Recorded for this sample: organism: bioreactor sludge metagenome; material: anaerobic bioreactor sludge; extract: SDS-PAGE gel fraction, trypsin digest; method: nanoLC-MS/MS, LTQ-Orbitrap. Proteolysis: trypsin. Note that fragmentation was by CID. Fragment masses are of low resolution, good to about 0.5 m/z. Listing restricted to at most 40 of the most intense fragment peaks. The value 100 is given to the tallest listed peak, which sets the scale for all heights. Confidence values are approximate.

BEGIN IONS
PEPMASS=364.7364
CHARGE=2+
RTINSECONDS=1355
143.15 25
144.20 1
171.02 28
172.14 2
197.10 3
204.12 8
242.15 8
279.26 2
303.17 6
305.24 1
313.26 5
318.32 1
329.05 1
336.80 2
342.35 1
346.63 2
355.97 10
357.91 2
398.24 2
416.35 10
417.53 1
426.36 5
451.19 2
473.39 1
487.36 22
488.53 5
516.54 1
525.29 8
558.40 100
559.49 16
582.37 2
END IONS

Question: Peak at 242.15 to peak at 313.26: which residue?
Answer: With a residue mass of 71.04, alanine (A) matches the gap of 71.11.

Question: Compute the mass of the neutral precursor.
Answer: 727.458 Da, which is the difference m/z − 1.00728 multiplied by 2.

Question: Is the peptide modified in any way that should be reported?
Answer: Nope.

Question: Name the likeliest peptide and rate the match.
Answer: GLAAIVGK (near certain, 99%)

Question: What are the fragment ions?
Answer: 558.40: y6, 171.02: b2, 143.15: a2, 487.36: y5, 559.49: y6 iso1, 416.35: y4, 355.97: precursor-H2O(2+), 525.29: b6, 242.15: b3, 204.12: y2, 303.17: y3, 313.26: b4, 426.36: b5, 488.53: y5 iso1, 582.37: b7, 417.53: y4 iso1

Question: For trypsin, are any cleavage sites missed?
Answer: No missed sites.

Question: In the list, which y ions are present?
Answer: y2, y3, y4, y5 and y6.